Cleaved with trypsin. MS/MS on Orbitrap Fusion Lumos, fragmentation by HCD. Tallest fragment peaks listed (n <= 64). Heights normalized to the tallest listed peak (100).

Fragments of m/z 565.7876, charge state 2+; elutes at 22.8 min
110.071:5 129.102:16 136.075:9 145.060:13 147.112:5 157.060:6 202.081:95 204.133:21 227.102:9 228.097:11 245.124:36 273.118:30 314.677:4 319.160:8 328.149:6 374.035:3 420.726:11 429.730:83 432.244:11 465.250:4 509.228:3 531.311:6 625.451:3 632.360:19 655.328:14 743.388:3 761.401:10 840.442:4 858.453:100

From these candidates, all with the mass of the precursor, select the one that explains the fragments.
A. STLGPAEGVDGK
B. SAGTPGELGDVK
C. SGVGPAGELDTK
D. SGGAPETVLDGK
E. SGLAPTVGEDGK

D (SGGAPETVLDGK). The b and y ion matches total 3 for A, 2 for B, 2 for C, 13 for D and 4 for E.

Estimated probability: 99%
Fragment annotation:
| m/z | ion |
|---|---|
| 147.112 | y1 |
| 204.133 | y2 |
| 319.160 | y3 |
| 432.244 | y4 |
| 531.311 | y5 |
| 632.360 | y6 |
| 761.401 | y7 |
| 858.453 | y8 |
| 429.730 | y8^2+ |
| 465.250 | y9^2+ |
| 145.060 | b2 |
| 202.081 | b3 |
| 273.118 | b4 |
| 129.102 | y1-H2O |
| 743.388 | y7-H2O |
| 840.442 | y8-H2O |
| 420.726 | y8-H2O^2+ |
| 245.124 | a4 |
| 227.102 | internal PE |
| 328.149 | internal PET |
| 655.328 | internal PETVLD |